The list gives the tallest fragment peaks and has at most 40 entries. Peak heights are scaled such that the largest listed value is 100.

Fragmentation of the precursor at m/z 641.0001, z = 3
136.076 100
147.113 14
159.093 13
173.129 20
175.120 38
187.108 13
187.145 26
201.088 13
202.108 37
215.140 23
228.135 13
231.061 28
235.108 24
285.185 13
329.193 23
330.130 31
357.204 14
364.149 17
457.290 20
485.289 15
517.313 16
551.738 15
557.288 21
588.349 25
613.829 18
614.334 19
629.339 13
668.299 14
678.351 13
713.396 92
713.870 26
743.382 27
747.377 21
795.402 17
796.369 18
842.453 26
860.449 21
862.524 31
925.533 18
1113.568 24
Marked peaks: 175.12 -> y1, 713.40 -> y6, 357.20 -> y6++, 228.14 -> b3, 136.08 -> imm. Y
Peptide candidates: {"AGVNLSVVYGTM(ox)PQEALR": 0.60}
Neutral mass: 1919.978 Da
Probably co-isolated: DDVYAEIGDVVNGDKPGR (3+), giving 231.06 -> b2, 329.19 -> y3, 330.13 -> b3, 457.29 -> y4, 629.34 -> y6, 743.38 -> y7, 842.45 -> y8, 1113.57 -> y11

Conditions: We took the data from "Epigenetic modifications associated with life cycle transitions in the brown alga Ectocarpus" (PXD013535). This sample is of Ectocarpus siliculosus origin. Recorded for this sample: strain: Ec32; material: histones from isolated nuclei; extract: acid-extracted histones, SDS-PAGE gel band, protease digest. Proteins were digested with trypsin. Note that the data were acquired on Q Exactive HF-X with HCD fragmentation.